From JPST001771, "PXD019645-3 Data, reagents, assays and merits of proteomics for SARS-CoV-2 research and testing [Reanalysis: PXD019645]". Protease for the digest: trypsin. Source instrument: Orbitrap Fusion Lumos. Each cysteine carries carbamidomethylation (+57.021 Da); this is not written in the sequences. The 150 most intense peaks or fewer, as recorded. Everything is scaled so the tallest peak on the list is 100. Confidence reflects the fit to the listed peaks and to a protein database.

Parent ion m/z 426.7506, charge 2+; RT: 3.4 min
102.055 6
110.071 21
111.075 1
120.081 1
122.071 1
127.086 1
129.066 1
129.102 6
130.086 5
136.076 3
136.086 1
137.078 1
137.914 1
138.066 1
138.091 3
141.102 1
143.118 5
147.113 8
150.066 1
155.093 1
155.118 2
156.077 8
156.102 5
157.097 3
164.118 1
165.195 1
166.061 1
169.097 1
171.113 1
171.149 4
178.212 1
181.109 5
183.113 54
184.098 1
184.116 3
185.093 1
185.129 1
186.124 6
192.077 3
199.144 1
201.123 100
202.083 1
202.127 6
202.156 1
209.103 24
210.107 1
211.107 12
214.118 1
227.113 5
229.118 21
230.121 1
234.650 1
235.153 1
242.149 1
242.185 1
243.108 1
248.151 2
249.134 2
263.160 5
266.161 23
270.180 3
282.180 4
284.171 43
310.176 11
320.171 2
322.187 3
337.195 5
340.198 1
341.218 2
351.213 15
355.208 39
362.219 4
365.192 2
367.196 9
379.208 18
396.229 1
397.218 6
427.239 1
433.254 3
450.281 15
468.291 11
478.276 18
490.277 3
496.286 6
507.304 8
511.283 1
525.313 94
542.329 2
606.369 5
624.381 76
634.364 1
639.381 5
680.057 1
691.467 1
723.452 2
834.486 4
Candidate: EVVGIAHK (secure)
Modifications: none
Backbone bonds with an ion: 7 of 7
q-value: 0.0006
Order not fixed by the main ion series: none
Peaks accounted for: a1 102.06, imm(H) 110.07, imm(H) isotope 111.08, y1-H2O 129.10, y1-NH3 130.09, internal GI-CO 143.12, y1 147.11, internal VG 157.10, internal GI 171.11, internal VV-CO 171.15, internal AH-CO 181.11, internal IA 185.13, internal VV 199.14, a2 201.12, a2 isotope 202.13, internal AH 209.10, internal AH isotope 210.11, b2-H2O 211.11, b2 229.12, b2 isotope 230.12, y4^2+ 234.65, internal GIA 242.15, y5^2+ 263.16, y2-H2O 266.16, internal VGI 270.18, y2 284.17, b3-H2O 310.18, internal IAH 322.19, y3-H2O 337.20, internal VGIA 341.22, y3 355.21, b4-H2O 367.20, internal GIAH 379.21, y4-H2O 450.28, y4 468.29, y5 525.31, y6 624.38, y7 723.45